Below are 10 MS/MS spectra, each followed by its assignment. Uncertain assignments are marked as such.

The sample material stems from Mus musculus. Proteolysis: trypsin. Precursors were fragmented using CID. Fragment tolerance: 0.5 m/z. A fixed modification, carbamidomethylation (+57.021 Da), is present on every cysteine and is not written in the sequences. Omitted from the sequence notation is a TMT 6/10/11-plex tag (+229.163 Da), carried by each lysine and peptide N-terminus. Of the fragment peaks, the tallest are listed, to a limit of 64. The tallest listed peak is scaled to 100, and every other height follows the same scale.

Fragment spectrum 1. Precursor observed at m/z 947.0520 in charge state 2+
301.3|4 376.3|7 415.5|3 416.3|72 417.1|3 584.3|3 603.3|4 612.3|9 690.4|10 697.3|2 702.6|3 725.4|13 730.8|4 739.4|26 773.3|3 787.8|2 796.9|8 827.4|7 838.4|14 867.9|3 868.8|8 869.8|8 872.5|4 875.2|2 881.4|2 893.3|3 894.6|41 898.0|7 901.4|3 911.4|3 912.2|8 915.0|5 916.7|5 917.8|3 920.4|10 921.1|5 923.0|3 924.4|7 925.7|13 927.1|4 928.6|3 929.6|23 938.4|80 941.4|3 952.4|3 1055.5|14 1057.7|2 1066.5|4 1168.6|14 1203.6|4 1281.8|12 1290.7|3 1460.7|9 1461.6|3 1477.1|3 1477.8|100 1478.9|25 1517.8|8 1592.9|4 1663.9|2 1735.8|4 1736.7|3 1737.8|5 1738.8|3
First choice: ADPVLLNNHSNLK (confident)
Calculated mass: 1892.0885 Da | From protein: Cell cycle exit and neuronal differentiation protein 1 (Cend1, Q9JKC6)
Labelled peaks:
* 301.3 = b1
* 376.3 = y1
* 416.3 = b2
* 417.1 = b2 iso1
* 584.3 = a4
* 603.3 = y3
* 612.3 = b4
* 690.4 = y4
* 697.3 = a5
* 725.4 = b5
* 739.4 = y11++
* 796.9 = y12++
* 827.4 = y5
* 838.4 = b6
* 938.4 = precursor-H2O++
* 941.4 = y6
* 952.4 = b7
* 1055.5 = y7
* 1066.5 = b8
* 1168.6 = y8
* 1203.6 = b9
* 1281.8 = y9
* 1290.7 = b10
* 1460.7 = y11-NH3
* 1461.6 = y11-NH3 iso1
* 1477.8 = y11
* 1478.9 = y11 iso1
* 1517.8 = b12
* 1592.9 = y12

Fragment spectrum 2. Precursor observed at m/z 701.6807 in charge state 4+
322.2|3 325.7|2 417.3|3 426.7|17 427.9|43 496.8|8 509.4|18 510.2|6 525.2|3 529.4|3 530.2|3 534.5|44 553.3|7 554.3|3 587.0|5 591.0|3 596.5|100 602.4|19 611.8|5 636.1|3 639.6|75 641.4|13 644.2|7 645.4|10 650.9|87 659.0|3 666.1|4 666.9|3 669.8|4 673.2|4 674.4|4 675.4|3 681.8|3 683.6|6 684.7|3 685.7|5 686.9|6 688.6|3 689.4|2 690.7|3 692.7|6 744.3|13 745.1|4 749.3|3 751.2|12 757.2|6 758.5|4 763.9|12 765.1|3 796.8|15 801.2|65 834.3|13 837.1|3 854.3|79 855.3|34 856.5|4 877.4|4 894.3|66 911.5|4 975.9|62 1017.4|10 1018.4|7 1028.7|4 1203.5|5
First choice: PLLPVGNKPLIWYPLNLLER (confident)
Calculated mass: 2802.6930 Da | From protein: Translation initiation factor eIF2B subunit gamma (Eif2b3, B1AUN2)
Labelled peaks:
* 427.9 = y7++
* 509.4 = y8++
* 525.2 = a3
* 530.2 = y4
* 553.3 = b3
* 554.3 = b3 iso1
* 602.4 = y9++
* 639.6 = b8++
* 644.2 = y5
* 659.0 = y10++
* 744.3 = b10++
* 749.3 = b5
* 751.2 = y17+++
* 757.2 = y6
* 763.9 = y12++
* 801.2 = b11++
* 854.3 = y7
* 855.3 = y7 iso1
* 894.3 = b12++
* 975.9 = b13++
* 1017.4 = y8
* 1018.4 = y8 iso1
* 1203.5 = y9

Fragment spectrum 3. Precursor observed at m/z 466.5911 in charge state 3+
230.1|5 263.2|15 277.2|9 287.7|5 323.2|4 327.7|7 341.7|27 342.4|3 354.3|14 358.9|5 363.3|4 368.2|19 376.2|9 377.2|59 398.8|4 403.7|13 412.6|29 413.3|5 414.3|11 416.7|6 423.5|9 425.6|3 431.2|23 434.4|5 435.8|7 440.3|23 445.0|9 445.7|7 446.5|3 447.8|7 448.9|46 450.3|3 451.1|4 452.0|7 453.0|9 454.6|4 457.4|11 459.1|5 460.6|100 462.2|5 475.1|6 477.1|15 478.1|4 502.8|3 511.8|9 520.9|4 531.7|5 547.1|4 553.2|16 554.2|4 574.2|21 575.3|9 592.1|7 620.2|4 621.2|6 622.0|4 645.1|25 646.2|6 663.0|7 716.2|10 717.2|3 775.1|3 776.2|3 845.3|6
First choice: WHEAAD[Dehydrated]TK (tentative); WHEAADT[Dehydrated]K (doubtful)
The doubt is over which residue is modified.
From protein: Dihydropyrimidinase-related protein 1 (Crmp1, P97427)
Labelled peaks (best match):
* 277.2 = b2++
* 323.2 = y4++
* 341.7 = b3++
* 368.2 = b4-H2O++
* 376.2 = y1
* 377.2 = b4++
* 403.7 = b5-H2O++
* 412.6 = b5++
* 414.3 = y6-H2O++
* 423.5 = y6++
* 459.1 = y2-H2O
* 460.6 = precursor-H2O+++
* 477.1 = y2
* 478.1 = y2 iso1
* 511.8 = b7++
* 553.2 = b2
* 554.2 = b2 iso1
* 574.2 = y3
* 575.3 = y3 iso1
* 645.1 = y4
* 646.2 = y4 iso1
* 716.2 = y5
* 717.2 = y5 iso1
* 845.3 = y6

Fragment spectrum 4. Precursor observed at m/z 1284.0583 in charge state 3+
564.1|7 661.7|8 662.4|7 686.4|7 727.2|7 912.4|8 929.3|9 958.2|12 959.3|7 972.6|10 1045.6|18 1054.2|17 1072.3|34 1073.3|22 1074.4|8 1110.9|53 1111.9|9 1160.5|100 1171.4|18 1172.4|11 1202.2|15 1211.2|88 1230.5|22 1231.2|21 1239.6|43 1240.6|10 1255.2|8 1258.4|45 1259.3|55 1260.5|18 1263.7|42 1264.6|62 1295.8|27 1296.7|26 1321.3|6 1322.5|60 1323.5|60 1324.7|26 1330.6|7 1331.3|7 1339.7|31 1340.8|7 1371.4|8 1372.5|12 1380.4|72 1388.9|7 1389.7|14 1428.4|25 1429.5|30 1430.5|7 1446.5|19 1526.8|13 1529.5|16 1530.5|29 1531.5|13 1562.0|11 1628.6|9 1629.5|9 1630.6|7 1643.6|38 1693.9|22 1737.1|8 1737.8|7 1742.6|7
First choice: KVPEPEAIPPNILSYLVTGISVNCAYTSK via the M+2 peak (leaning); KVPEPEAIPPN[Deamidated]ILSYLVTGISVNCAYTSK via the M+1 peak (doubtful)
Deamidation and a 13C precursor both add about 1 Da.
From protein: Plasma membrane calcium-transporting ATPase 1 (Atp2b1, G5E829)
Labelled peaks (best match):
* 564.1 = y3
* 661.7 = b8++
* 727.2 = y4
* 912.4 = b4
* 929.3 = b13++
* 958.2 = y6
* 959.3 = y6 iso1
* 972.6 = b14++
* 1045.6 = b15-NH3++ or b15-H2O++
* 1054.2 = b15++ or y7-H2O
* 1072.3 = y7
* 1073.3 = y7 iso1
* 1110.9 = b16++
* 1160.5 = b17++
* 1171.4 = y8
* 1172.4 = y8 iso1
* 1202.2 = b18-NH3++ or b18-H2O++
* 1230.5 = b19-NH3++ or b19-H2O++
* 1239.6 = b19++
* 1258.4 = y9
* 1263.7 = y21++
* 1295.8 = b20++
* 1322.5 = b8
* 1323.5 = b8 iso1
* 1339.7 = b21++
* 1371.4 = y10
* 1388.9 = b22++
* 1428.4 = y11
* 1529.5 = y12
* 1628.6 = y13
* 1629.5 = y13 iso1
* 1693.9 = b27++
* 1737.1 = b28++

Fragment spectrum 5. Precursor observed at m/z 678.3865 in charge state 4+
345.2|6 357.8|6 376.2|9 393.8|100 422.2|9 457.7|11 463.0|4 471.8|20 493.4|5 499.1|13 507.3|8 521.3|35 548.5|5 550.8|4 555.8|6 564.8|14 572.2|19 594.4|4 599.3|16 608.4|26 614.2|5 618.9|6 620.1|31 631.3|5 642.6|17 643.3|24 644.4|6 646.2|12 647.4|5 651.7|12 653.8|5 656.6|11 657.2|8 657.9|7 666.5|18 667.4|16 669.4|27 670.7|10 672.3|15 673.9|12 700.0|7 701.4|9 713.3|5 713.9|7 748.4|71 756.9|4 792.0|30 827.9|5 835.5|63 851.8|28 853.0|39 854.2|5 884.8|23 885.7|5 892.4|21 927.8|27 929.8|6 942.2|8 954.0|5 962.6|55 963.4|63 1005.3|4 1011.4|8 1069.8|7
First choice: RPTSN[Deamidated]GVVSSPNSTSRPALPVK (fairly confident)
Calculated mass: 2709.5179 Da | From protein: SUZ RNA-binding domain-containing (Szrd1, Q6NXN1)
Labelled peaks:
* 376.2 = y1
* 393.8 = b5++
* 422.2 = b6++
* 471.8 = b7++
* 521.3 = b8++
* 564.8 = b9++
* 572.2 = y3
* 608.4 = b10++
* 620.1 = b16+++
* 642.6 = y17+++
* 657.2 = b11++
* 673.9 = precursor-H2O++++
* 700.0 = y11++
* 748.4 = y12++
* 792.0 = y13++
* 835.5 = y14++
* 851.8 = b15++
* 884.8 = y15++
* 963.4 = y17++

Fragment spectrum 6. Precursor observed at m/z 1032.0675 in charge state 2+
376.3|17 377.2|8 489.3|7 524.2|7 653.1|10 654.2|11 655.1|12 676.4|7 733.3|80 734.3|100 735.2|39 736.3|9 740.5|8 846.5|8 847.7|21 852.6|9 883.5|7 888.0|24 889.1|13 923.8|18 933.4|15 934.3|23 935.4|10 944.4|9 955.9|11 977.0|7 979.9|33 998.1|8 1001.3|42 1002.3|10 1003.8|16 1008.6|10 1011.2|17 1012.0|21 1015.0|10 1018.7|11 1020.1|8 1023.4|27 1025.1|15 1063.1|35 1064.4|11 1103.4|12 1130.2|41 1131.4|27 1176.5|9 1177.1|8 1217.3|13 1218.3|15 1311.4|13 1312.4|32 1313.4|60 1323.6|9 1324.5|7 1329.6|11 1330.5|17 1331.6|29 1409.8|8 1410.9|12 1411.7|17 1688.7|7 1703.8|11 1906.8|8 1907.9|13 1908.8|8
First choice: MYESFIESLPFLK via the M+1 peak (confident)
Calculated mass: 2061.1262 Da | From protein: cAMP-dependent protein kinase type II-beta regulatory subunit (Prkar2b, P31324)
Labelled peaks:
* 376.3 = y1
* 489.3 = y2
* 524.2 = b2
* 653.1 = b3 or y9-H2O++
* 733.3 = y4
* 740.5 = b4
* 846.5 = y5
* 933.4 = y6
* 1329.6 = b9
* 1409.8 = y10

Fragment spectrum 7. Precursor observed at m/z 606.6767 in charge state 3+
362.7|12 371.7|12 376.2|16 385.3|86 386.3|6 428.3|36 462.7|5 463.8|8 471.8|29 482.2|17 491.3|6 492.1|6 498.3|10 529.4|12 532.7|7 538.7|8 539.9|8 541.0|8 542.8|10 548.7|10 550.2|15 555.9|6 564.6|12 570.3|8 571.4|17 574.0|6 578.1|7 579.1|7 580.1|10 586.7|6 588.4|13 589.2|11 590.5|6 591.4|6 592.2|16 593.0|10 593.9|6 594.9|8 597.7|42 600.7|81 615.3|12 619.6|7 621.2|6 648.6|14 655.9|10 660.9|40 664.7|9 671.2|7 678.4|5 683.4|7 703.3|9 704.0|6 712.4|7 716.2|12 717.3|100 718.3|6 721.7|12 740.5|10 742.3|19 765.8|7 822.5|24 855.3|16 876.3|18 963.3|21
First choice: LAGVTALSCW[Dioxidation]LPLR (fairly confident)
Calculated mass: 1817.0072 Da | From protein: Acyl-protein thioesterase 1 (Lypla1, P97823)
Labelled peaks:
* 385.3 = y3
* 386.3 = y3 iso1
* 428.3 = b7++
* 462.7 = b8-H2O++
* 471.8 = b8++
* 482.2 = y7++
* 498.3 = y4
* 538.7 = y8++
* 542.8 = b9-H2O++
* 570.3 = b4
* 600.7 = precursor-H2O+++
* 660.9 = b10++
* 671.2 = b5
* 716.2 = y5
* 717.3 = b11++
* 742.3 = b6
* 765.8 = b12++
* 822.5 = b13++
* 855.3 = b7
* 876.3 = y6
* 963.3 = y7

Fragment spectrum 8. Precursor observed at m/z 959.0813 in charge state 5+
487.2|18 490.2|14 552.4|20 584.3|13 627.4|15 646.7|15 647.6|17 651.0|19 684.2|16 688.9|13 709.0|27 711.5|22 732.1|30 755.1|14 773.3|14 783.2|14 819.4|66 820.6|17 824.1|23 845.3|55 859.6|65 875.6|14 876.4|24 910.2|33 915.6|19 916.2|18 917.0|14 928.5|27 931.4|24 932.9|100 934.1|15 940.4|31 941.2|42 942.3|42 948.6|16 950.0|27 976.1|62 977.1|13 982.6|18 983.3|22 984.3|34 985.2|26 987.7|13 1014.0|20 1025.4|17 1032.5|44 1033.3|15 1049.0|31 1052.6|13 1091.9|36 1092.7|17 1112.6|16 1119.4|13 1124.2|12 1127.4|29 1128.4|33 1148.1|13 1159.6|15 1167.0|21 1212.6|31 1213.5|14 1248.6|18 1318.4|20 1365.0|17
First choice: KFESINDESELEALCAEIASQHLATESPEGPKPCCR via the M+1 peak (confident)
Calculated mass: 4789.3606 Da | From protein: HECT domain E3 ubiquitin protein ligase 4 (Hectd4, E9Q2E4)
Labelled peaks:
* 552.4 = y7++
* 709.0 = y10++
* 711.5 = b8++
* 755.1 = b9++
* 819.4 = b10++
* 824.1 = y12++
* 859.6 = y13++
* 916.2 = y14++
* 940.4 = b12++
* 976.1 = b13++
* 1032.5 = b14++
* 1049.0 = b24+++ or y16++
* 1091.9 = y17++
* 1112.6 = b15++
* 1124.2 = y28+++
* 1127.4 = y18++
* 1148.1 = b16++
* 1159.6 = b6-H2O
* 1212.6 = b17++
* 1248.6 = y20++

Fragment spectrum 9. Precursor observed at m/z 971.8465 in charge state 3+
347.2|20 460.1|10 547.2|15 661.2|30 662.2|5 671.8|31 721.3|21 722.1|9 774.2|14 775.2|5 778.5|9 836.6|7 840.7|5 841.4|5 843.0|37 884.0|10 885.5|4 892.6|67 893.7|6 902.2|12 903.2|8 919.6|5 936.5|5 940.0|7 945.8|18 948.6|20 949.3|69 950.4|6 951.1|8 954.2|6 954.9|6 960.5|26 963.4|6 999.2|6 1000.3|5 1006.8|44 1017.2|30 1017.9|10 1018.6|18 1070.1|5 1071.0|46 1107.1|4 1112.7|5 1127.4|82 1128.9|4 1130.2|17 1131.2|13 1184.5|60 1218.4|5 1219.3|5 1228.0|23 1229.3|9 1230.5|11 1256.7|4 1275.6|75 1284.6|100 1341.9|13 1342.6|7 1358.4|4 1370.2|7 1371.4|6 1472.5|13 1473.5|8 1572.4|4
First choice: SHIGLVYSQQVNEVLDQLNSLN[Deamidated]GR (fairly confident)
Calculated mass: 2912.5195 Da | From protein: MAP kinase-activating death domain protein (Madd, Q80U28)
Labelled peaks:
* 347.2 = y3
* 460.1 = y4
* 547.2 = y5
* 661.2 = y6
* 662.2 = y6 iso1
* 671.8 = b10++
* 721.3 = b11++
* 774.2 = y7
* 775.2 = y7 iso1
* 778.5 = b12++
* 836.6 = b6
* 841.4 = y15-H2O++
* 843.0 = b13++
* 892.6 = b14++
* 902.2 = y8
* 903.2 = y8 iso1
* 940.0 = b15-H2O++
* 949.3 = b15++
* 1006.8 = b16++
* 1017.2 = y9
* 1071.0 = b17++
* 1127.4 = b18++
* 1130.2 = y10
* 1131.2 = y10 iso1
* 1184.5 = b19++
* 1218.4 = b20-H2O++
* 1228.0 = b20++
* 1229.3 = y11
* 1230.5 = y22++
* 1284.6 = b21++
* 1341.9 = b22++
* 1358.4 = y12
* 1370.2 = b23++
* 1472.5 = y13
* 1473.5 = y13 iso1

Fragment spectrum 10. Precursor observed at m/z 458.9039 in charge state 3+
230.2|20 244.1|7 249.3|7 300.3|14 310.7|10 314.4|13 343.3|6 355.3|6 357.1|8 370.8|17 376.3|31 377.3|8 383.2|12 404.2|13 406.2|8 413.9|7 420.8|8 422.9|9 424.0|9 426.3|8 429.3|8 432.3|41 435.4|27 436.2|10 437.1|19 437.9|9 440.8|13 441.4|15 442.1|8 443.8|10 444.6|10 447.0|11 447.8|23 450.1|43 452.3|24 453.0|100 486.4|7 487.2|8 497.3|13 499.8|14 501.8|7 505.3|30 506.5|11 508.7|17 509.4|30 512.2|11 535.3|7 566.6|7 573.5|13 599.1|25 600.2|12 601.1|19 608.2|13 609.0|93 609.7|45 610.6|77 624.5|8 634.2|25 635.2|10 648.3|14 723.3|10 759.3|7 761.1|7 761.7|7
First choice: W[Dioxidation]SLQSEAHR (fairly confident)
Calculated mass: 1373.6891 Da | From protein: Fascin (Fscn1, Q61553)
Labelled peaks:
* 300.3 = y5++
* 383.2 = y3
* 420.8 = y7++
* 432.3 = b5++
* 453.0 = precursor-H2O+++
* 512.2 = y4
* 535.3 = b2
* 599.1 = y5
* 600.2 = y5 iso1
* 648.3 = b3